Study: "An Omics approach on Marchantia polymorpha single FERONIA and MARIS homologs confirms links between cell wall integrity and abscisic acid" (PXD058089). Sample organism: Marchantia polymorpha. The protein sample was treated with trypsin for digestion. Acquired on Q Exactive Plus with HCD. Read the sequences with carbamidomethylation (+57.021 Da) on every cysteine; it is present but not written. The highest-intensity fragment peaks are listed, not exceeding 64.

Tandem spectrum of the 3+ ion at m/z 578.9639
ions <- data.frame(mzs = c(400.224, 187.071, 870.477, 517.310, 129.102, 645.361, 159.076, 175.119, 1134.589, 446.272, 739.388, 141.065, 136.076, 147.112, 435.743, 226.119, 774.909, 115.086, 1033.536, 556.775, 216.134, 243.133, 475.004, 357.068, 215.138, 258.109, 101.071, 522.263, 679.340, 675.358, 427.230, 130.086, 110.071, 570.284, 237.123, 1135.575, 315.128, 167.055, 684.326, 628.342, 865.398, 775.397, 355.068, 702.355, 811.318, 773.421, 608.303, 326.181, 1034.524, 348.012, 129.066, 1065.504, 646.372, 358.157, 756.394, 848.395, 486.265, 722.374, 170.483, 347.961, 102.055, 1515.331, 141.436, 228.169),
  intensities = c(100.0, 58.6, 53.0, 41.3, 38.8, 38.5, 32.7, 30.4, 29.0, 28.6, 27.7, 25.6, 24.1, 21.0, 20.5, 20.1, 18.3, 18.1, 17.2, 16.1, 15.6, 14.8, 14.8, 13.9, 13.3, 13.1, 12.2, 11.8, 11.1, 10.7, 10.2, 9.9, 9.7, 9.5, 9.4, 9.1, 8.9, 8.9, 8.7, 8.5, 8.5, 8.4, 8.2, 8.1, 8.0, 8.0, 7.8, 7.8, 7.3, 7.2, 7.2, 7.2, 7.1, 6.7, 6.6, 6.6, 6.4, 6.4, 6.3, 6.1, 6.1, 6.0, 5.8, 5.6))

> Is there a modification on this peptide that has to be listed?
No modification to report.

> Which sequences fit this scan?
1) ADAGASKTYPQQAGTIR 0.99

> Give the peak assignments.
187.07 (b2), 870.48 (y8), 517.31 (y5), 645.36 (y6), 159.08 (a2), 175.12 (y1), 1134.59 (y10), 446.27 (y4), 739.39 (y14(2+)), 136.08 (imm(Y)), 435.74 (y8(2+)), 226.12 (int(PQ)), 774.91 (y15(2+)), 1033.54 (y9), 216.13 (int(SK)), 215.14 (int(TI)), 258.11 (b3), 101.07 (imm(Q)), 675.36 (y12(2+)), 427.23 (y8-NH3(2+)), 315.13 (b4), 684.33 (b8-H2O), 628.34 (y6-NH3), 865.40 (b9), 773.42 (y7), 129.07 (int(AG)), 756.39 (y7-NH3)

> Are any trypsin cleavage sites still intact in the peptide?
1 found, after K7.